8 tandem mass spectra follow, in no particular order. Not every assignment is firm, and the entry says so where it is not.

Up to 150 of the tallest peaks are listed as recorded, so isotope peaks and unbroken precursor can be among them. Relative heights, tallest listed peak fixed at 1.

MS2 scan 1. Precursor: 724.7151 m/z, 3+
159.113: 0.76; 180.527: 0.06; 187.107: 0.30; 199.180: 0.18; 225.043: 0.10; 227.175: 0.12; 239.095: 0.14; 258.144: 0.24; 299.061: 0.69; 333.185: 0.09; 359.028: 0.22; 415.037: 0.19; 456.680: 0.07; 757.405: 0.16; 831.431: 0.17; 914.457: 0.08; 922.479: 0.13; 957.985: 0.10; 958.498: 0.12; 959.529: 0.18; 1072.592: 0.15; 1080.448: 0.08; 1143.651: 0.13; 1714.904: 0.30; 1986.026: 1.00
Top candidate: SVAAENSQLEALKAQLADASR - 90%
Calculated monoisotopic mass: 2171.1182 Da; Precursor mass error: +2.4 ppm; Bond coverage: 10 of 20; From protein: Protein involved in gliding motility SprD (SAMN05444388_108159, A0A1M5RII7); Taxon: Flavobacterium johnsoniae; Measured neutral mass: 2171.123 Da
Fragment matches: 159.113 (a2+), 187.107 (b2+), 258.144 (b3+), 333.185 (y3+), 757.405 (y14++), 831.431 (y8+), 922.479 (y17++), 957.985 (y18++), 959.529 (y9+), 1072.592 (y10+), 1143.651 (y11+), 1714.904 (y16+), 1986.026 (y19+)

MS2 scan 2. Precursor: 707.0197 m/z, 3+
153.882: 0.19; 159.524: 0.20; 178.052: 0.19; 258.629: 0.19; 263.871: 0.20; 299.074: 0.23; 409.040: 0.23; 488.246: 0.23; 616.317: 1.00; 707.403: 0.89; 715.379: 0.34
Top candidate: [Acetyl]-NTKNSTISLETYFQQFR - 55%
Measured neutral mass: 2118.037 Da
Fragment matches: 616.317 (b11++)

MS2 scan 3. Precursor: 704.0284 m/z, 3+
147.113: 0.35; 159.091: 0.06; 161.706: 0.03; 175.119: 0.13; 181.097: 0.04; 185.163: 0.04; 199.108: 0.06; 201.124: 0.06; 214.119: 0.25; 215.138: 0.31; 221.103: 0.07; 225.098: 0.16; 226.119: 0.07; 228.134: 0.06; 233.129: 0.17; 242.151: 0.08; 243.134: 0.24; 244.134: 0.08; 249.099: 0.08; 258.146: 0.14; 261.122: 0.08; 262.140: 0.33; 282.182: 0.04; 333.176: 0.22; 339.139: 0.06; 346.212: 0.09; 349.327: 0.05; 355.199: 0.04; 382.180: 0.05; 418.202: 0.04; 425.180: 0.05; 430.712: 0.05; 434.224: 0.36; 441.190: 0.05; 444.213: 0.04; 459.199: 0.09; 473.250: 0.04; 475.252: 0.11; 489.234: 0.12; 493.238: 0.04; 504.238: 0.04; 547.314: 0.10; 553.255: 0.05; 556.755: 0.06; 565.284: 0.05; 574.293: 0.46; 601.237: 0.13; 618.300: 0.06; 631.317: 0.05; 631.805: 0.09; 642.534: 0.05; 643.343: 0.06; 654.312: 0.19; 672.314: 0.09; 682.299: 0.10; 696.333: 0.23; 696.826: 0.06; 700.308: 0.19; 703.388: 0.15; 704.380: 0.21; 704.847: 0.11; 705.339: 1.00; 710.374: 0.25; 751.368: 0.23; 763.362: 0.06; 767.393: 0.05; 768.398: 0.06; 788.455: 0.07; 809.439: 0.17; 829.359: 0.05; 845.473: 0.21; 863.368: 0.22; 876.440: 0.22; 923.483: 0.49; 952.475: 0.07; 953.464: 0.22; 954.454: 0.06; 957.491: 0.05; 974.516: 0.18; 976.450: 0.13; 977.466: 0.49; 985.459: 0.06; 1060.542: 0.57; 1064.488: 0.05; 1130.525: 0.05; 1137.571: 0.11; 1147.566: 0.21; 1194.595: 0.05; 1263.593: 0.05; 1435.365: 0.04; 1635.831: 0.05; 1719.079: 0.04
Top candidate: LEYKNDLPYEGTLVEAQK - 99%
Calculated monoisotopic mass: 2109.0630 Da; Precursor mass error: +0.2 ppm; Bond coverage: 10 of 17; From protein: Antitoxin component YwqK of the YwqJK toxin-antitoxin module (SAMN05444388_10951, A0A1M5RYM3); Taxon: Flavobacterium johnsoniae; Measured neutral mass: 2109.063 Da
Fragment matches: 147.113 (y1+), 215.138 (a2+), 243.134 (b2+), 258.146 (y2-NH3+), 346.212 (y3+), 382.180 (b6++), 475.252 (y4+), 489.234 (internal-DLPY), 631.317 (b5-NH3+), 763.362 (b6+), 788.455 (y7+), 845.473 (y8+), 876.440 (b7+), 957.491 (y9-NH3+), 974.516 (y9+), 1137.571 (y10+), 1635.831 (b14+)

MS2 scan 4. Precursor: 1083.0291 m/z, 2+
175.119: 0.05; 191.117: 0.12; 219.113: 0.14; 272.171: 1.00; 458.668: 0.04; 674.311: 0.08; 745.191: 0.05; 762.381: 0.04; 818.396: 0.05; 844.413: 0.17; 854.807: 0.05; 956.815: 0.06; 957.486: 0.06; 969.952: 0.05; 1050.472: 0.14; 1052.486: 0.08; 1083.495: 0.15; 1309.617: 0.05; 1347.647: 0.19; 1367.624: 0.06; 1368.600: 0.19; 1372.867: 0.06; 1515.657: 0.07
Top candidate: FAVDASNLFNEIGLTEGDPR - 90%
Calculated monoisotopic mass: 2164.0437 Da; Precursor mass error: -0.0 ppm; Bond coverage: 7 of 19; Measured neutral mass: 2164.044 Da
Fragment matches: 175.119 (y1+), 191.117 (a2+), 219.113 (b2+), 272.171 (y2+), 674.311 (y6+), 818.396 (b8+), 844.413 (y8+), 957.486 (y9+), 1347.647 (y12+)

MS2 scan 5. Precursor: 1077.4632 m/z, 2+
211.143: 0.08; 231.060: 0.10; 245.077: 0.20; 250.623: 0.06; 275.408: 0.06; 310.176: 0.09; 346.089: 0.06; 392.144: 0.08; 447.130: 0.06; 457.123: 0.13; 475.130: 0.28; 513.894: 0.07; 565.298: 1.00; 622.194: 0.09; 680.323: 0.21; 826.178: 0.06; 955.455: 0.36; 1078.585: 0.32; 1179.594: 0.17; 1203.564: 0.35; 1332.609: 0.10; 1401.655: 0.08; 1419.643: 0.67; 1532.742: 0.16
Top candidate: DDDEFLSETFFQDPASYK - 99%
Calculated monoisotopic mass: 2152.9113 Da; Precursor mass error: +0.2 ppm; Bond coverage: 11 of 17; From protein: Starch-binding associating with outer membrane (SAMN05444388_101539, A0A1M5GS20); Taxon: Flavobacterium johnsoniae; Measured neutral mass: 2152.912 Da
Fragment matches: 231.060 (b2+), 245.077 (internal-DE), 310.176 (y2+), 346.089 (b3+), 392.144 (internal-DEF), 457.123 (b4-H2O+), 475.130 (b4+), 565.298 (y5+), 622.194 (b5+), 680.323 (y6+), 955.455 (y8+), 1203.564 (y10+), 1332.609 (y11+), 1419.643 (y12+), 1532.742 (y13+)

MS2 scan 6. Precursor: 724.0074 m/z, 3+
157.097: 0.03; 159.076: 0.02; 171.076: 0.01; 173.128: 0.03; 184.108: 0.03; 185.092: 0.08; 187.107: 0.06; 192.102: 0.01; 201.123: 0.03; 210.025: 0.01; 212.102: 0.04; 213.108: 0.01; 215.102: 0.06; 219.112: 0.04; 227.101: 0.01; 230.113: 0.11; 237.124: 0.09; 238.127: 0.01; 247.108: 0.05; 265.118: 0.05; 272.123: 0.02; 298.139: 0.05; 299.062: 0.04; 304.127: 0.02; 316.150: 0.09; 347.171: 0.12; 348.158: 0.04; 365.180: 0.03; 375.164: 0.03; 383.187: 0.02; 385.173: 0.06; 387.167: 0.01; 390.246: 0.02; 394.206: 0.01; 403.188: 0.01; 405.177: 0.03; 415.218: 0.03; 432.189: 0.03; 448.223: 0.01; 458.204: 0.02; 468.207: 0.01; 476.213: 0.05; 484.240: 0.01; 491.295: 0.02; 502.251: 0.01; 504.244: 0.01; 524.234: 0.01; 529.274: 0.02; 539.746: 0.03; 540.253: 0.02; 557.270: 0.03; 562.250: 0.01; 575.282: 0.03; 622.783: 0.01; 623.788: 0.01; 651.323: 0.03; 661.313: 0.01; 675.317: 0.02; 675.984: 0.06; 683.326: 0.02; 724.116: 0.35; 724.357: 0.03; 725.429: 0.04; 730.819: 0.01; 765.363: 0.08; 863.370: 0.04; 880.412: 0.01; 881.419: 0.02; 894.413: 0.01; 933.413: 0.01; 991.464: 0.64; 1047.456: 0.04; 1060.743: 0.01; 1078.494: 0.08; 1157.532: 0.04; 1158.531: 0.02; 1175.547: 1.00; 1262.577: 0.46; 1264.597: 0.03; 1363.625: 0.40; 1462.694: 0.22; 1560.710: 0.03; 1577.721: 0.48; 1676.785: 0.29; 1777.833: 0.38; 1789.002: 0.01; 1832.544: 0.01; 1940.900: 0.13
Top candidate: AGTYTVDVTSPSPENC[Carbamidomethyl]TSRK - 99%
Calculated monoisotopic mass: 2169.0008 Da; Precursor mass error: -0.2 ppm; Bond coverage: 15 of 19; From protein: Gliding motility-associated C-terminal domain-containing protein (SAMN05444388_101192, A0A1M5G014); Taxon: Flavobacterium johnsoniae; Measured neutral mass: 2169.000 Da
Fragment matches: 157.097 (internal-SP-CO), 159.076 (internal-GT), 173.128 (internal-TV-CO), 185.092 (internal-SP), 187.107 (internal-VD-CO), 201.123 (internal-TV), 212.102 (b3-H2O+), 213.108 (b3-H2O+ 13C), 215.102 (internal-VD), 227.101 (internal-PE), 230.113 (b3+), 237.124 (internal-TY-CO), 238.127 (internal-TY-CO 13C), 247.108 (internal-TY-H2O), 265.118 (internal-TY), 272.123 (internal-SPS), 298.139 (internal-TVD-H2O), 316.150 (internal-TVD), 375.164 (b4-H2O+), 383.187 (y6++), 390.246 (y3+), 415.218 (internal-TVDV), 476.213 (b5-H2O+), 491.295 (y4+), 539.746 (y9++), 575.282 (b6-H2O+), 622.783 (y11-H2O++), 651.323 (y5+), 765.363 (y6+), 880.412 (y16-H2O++), 894.413 (y7+), 991.464 (y8+), 1078.494 (y9+), 1157.532 (y10-H2O+), 1158.531 (y10-H2O+ 13C), 1175.547 (y10+), 1262.577 (y11+), 1363.625 (y12+), 1462.694 (y13+), 1577.721 (y14+), 1676.785 (y15+), 1777.833 (y16+), 1940.900 (y17+)

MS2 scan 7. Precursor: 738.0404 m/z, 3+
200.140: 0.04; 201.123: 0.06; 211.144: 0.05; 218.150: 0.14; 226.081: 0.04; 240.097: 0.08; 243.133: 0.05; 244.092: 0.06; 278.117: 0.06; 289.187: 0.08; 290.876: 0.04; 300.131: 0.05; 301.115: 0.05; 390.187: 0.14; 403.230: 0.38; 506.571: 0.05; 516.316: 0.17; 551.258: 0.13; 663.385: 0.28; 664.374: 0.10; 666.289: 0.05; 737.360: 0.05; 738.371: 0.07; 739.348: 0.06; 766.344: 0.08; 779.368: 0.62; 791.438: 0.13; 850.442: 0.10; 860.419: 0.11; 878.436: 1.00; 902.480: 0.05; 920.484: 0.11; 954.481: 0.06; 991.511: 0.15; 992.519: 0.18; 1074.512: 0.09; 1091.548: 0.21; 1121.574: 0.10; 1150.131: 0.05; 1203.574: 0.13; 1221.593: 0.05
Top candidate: LGEHNIDVLEGNEQFINAAK with an M+1 precursor - 90%
Calculated monoisotopic mass: 2210.0968 Da; Bond coverage: 12 of 19; Measured neutral mass: 2211.099 Da (M+1 peak)
Fragment matches: 200.140 (y2-H2O+), 201.123 (y2-NH3+), 218.150 (y2+), 226.081 (internal-NE-H2O), 243.133 (internal-LE), 244.092 (internal-NE), 289.187 (y3+), 301.115 (internal-EGN), 390.187 (b7++), 403.230 (y4+), 516.316 (y5+), 551.258 (b5+), 663.385 (y6+), 779.368 (b7+), 791.438 (y7+), 850.442 (a8+), 860.419 (b8-H2O+), 878.436 (b8+), 902.480 (y8-H2O+), 920.484 (y8+), 991.511 (b9+), 992.519 (b9+ 13C), 1074.512 (y10-NH3+), 1091.548 (y10+), 1203.574 (y11-NH3+)

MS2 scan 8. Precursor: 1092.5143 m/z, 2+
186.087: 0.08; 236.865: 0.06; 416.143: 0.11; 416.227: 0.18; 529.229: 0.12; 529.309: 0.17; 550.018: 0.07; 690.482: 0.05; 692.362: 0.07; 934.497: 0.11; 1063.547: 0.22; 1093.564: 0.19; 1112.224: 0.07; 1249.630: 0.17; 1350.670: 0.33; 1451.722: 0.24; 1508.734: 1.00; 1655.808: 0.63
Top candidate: NADDLFGTTWELEYISGPR - 99%
Calculated monoisotopic mass: 2183.0171 Da; Precursor mass error: -1.4 ppm; Bond coverage: 12 of 18; From protein: DUF306 domain-containing protein (Fjoh_0275, A5FNB6); Taxon: Flavobacterium johnsoniae; Measured neutral mass: 2183.014 Da
Fragment matches: 186.087 (b2+), 416.143 (b4+), 416.227 (y4+), 529.229 (b5+), 529.309 (y5+), 692.362 (y6+), 934.497 (y8+), 1063.547 (y9+), 1249.630 (y10+), 1350.670 (y11+), 1451.722 (y12+), 1508.734 (y13+), 1655.808 (y14+)

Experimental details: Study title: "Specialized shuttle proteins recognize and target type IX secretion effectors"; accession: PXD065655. Material from Flavobacterium johnsoniae was analysed. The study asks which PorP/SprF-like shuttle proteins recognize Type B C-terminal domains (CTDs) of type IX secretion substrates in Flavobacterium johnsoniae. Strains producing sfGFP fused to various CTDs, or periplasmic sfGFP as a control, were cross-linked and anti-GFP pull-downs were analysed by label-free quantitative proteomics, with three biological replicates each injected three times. Peptides were produced with trypsin as the protease. The instrument in this experiment was Q Exactive Plus. The software merged each recognised isotope cluster into one peak at charge 1.